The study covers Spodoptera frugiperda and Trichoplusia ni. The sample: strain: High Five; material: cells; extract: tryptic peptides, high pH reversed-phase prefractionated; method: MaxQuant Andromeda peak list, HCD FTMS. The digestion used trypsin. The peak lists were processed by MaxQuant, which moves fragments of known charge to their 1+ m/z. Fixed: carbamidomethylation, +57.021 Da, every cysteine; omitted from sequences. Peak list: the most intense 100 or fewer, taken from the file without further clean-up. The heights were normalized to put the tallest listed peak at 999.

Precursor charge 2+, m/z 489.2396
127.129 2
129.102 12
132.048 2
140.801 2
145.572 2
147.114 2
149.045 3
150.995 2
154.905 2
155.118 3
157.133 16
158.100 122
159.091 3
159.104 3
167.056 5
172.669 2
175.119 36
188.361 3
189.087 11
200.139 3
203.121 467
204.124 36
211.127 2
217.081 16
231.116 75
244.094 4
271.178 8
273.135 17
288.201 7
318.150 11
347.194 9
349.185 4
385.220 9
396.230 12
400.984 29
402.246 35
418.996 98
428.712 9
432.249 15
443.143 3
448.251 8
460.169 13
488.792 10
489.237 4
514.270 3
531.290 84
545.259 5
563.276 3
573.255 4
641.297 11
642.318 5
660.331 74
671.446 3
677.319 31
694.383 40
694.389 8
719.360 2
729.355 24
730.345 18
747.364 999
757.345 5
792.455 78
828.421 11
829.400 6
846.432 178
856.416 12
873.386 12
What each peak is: 175.12 [y1], 288.20 [y2], 402.25 [y3], 531.29 [y4], 660.33 [y5], 747.36 [y6], 846.43 [y7], 231.12 [b2], 318.15 [b3], 271.18 [y2-NH3], 385.22 [y3-NH3], 642.32 [y5-H2O], 729.36 [y6-H2O], 828.42 [y7-H2O], 829.40 [y7-NH3], 203.12 [a2], 489.24 [parent++], 189.09 [int(SE-CO)], 217.08 [int(SE)], 244.09 [int(EN)], 460.17 [int(SEEN)], 204.12 [a2 isotope]
Potential peptides:
1) MVSEENIR	confident
Elemental formula: C39H68N12O15S; Theoretical neutral mass: 976.4648 Da; Bonds covered: 7 of 7; Precursor neutral mass: 976.465 Da; Residues the ladder does not order: none